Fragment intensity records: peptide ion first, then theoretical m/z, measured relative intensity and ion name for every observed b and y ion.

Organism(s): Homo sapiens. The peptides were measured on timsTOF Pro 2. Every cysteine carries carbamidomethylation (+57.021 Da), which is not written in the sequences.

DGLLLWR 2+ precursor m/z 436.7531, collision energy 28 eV
286.14	52	b3
361.20	60	y2
474.28	46	y3
587.37	100	y4
700.45	79	y5
757.47	27	y6

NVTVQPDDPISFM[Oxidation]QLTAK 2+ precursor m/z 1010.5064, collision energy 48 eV
214.12	100	b2
315.17	35	b3
319.20	25	y3
414.23	42	b4
432.28	40	y4
542.29	37	b5
560.34	32	y5
639.35	47	b6
707.38	34	y6
754.37	59	b7
854.44	31	y7
869.40	24	b8
941.48	32	y8
1054.56	16	y9
1079.54	6	b10
1151.61	26	y10
1166.57	28	b11
1266.64	24	y11
1313.64	6	b12
1381.67	11	y12
1478.72	43	y13
1606.78	23	y14

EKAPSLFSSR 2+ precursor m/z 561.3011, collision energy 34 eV
258.14	100	b2
329.18	42	b3
349.18	88	y3
496.25	49	y4
626.35	53	b6
696.37	8	y6
793.42	100	y7
860.45	57	b8
864.46	86	y8

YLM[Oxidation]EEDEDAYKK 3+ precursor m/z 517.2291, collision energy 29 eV
275.21	100	y2
312.67	69	y5²⁺
424.19	63	b3
438.27	58	y3
499.23	55	y8²⁺
509.31	71	y4
553.23	65	b4
563.75	61	y9²⁺
624.34	35	y5
637.27	42	y10²⁺
682.28	40	b5
693.81	82	y11²⁺
753.38	66	y6
797.30	68	b6
868.40	52	y7
997.45	64	y8
1041.37	30	b8
1126.49	39	y9

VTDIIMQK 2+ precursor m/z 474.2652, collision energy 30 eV
275.17	63	y2
316.15	44	b3
406.21	45	y3
429.23	58	b4
519.30	55	y4
632.38	41	y5
747.41	35	y6
848.45	100	y7

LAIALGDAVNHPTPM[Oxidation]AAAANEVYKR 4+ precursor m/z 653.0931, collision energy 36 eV
369.25	8	b4
440.24	100	y7²⁺
466.28	81	y3
482.33	44	b5
565.35	48	y4
620.31	62	y11²⁺
668.84	60	y12²⁺
694.39	50	y5
808.43	63	y6
836.42	39	y15²⁺
865.95	71	b18²⁺
879.47	72	y7
893.44	7	y16²⁺
950.51	38	y8
958.49	33	b20²⁺
978.49	58	y18²⁺
1021.54	35	y9
1064.52	57	y20²⁺
1072.54	9	b22²⁺
1092.58	28	y10
1156.58	62	y22²⁺

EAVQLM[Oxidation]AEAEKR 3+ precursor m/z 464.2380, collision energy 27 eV
303.21	39	y2
352.19	36	y6²⁺
425.71	39	y7²⁺
432.26	19	y3
482.25	100	y8²⁺
503.29	24	y4
546.28	69	y9²⁺
595.81	44	y10²⁺
631.33	48	y11²⁺
632.34	67	y5
703.37	69	y6
850.41	37	y7
888.41	48	b8
959.45	39	b9
963.49	21	y8

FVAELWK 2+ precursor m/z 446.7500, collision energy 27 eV
247.14	22	b2
333.19	10	y2
446.28	38	y3
447.22	10	b4
560.31	20	b5
575.32	14	y4
646.36	100	y5
745.42	18	y6
746.39	18	b6

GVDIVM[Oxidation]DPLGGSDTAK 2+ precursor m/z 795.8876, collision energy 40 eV
272.12	82	b3
385.21	100	b4
434.22	40	y4
484.28	50	b5
521.26	64	y5
578.28	67	y6
631.31	68	b6
635.30	70	y7
746.34	57	b7
845.44	47	y9
956.48	31	b9
960.46	44	y10
1070.52	35	b11
1107.50	54	y11
1206.57	49	y12

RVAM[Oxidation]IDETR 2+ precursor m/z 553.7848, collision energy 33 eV
276.17	90	y2
405.21	78	y3
587.33	41	b5
702.36	68	b6
831.40	100	b7
851.39	50	y7
950.46	43	y8

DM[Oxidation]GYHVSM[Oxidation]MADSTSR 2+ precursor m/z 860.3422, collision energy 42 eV
450.23	92	y4
565.26	57	y5
620.21	50	b5
719.28	100	b6
767.34	27	y7
806.31	50	b7
914.37	73	y8
1001.40	88	y9
1100.47	43	y10
1155.43	42	b10
1237.53	20	y11
1270.45	77	b11

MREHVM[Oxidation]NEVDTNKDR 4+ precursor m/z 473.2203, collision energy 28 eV
374.68	100	y6²⁺
418.24	50	y3
457.70	8	b7²⁺
522.22	77	b8²⁺
532.28	56	y4
554.25	79	b4
633.33	39	y5
737.34	40	y12²⁺
748.36	58	y6
847.43	53	y7
1090.51	29	y9

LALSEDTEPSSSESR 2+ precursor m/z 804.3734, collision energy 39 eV
298.21	62	b3
478.23	47	y4
565.26	52	y5
629.31	7	b6
652.29	70	y6
730.36	72	b7
749.34	61	y7
878.39	70	y8
956.46	20	b9
979.43	100	y9
1094.46	39	y10
1223.50	52	y11
1310.53	41	y12
1423.62	31	y13

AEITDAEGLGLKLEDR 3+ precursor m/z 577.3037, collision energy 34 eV
472.28	86	y8²⁺
500.79	44	y9²⁺
658.35	64	y12²⁺
708.87	75	y13²⁺
773.45	30	y6
778.40	27	b15²⁺
830.47	7	y7
1000.58	32	y9
1200.66	100	y11
1315.69	25	y12